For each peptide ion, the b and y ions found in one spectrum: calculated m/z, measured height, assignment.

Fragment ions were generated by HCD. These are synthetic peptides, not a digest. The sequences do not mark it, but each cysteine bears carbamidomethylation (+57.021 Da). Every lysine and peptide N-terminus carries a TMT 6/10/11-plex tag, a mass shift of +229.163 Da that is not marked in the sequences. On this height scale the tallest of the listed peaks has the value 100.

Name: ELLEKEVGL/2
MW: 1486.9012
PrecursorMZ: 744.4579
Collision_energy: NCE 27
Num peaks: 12
359.2128 23 b1
472.2969 12 b2
536.3444 13 b5++
585.3809 10 b3
600.8657 50 b6++
650.3998 100 b7++
678.9106 33 b8++
714.4235 13 b4
774.4922 16 y5
903.5349 8 y6
1016.6190 8 y7
1129.7030 12 y8

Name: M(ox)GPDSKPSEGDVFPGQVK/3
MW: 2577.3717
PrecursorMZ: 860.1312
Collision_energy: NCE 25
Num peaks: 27
376.2757 31 y1
377.2056 14 b1
379.2421 20 y5++
434.2271 4 b2
452.7763 6 y6++
475.3441 9 y2
545.8020 29 b6++
637.8444 6 b8++
646.3068 44 b4
660.4242 10 y4
702.3657 30 b9++
730.8764 8 b10++
757.4769 100 y5
788.3899 89 b11++
837.9241 38 b12++
904.5453 27 y6
911.4583 99 b13++
923.5273 7 y13++
959.9847 5 b14++
967.0434 84 y14++
1003.6138 48 y7
1052.5247 7 b16++
1073.0833 4 y16++
1090.5967 6 b6
1101.5940 23 y17++
1175.6622 26 y9
1488.7896 15 y12

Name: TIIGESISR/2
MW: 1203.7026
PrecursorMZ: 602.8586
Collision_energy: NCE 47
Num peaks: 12
175.1190 44 y1
262.1510 20 y2
296.1585 6 y5++
331.2179 100 b1
375.2350 21 y3
444.3019 44 b2
462.2671 49 y4
591.3097 5 y5
648.3311 28 y6
761.4152 44 y7
830.4821 10 b6
874.4993 17 y8